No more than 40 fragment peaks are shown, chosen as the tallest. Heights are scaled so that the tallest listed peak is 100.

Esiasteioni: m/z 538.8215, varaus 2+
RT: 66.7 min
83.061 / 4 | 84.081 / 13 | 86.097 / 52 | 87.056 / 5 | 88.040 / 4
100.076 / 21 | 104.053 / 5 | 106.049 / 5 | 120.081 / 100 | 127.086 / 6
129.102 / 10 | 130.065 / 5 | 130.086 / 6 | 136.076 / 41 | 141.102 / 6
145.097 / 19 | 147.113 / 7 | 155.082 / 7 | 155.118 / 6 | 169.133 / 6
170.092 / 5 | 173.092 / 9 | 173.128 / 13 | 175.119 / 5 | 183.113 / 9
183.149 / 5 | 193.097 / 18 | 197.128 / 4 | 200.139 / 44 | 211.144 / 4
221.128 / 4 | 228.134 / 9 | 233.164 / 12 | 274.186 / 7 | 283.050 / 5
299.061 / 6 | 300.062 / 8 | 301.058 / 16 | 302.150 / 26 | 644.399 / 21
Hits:
1) ATFLPLTSVK, probability 0.90
Formula: C51H85N11O14; Precursor mass error: +0.7 ppm; Share of listed intensity explained: 50%; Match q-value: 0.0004
Peak labels: 147.113 (y1), 644.399 (y6), 173.092 (b2), 129.102 (y1-H2O), 130.086 (y1-NH3), 155.082 (b2-H2O), 302.150 (b3-H2O), 145.097 (a2), 183.149 (internal LP-CO), 211.144 (internal LP), 84.081 (imm(K-NH3)), 86.097 (imm(L/I)), 120.081 (imm(F))

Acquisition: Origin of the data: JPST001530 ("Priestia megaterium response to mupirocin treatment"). Species: Priestia megaterium NBRC 15308 = ATCC 14581. Enzymatic digestion was performed using trypsin. Data were collected on Q Exactive.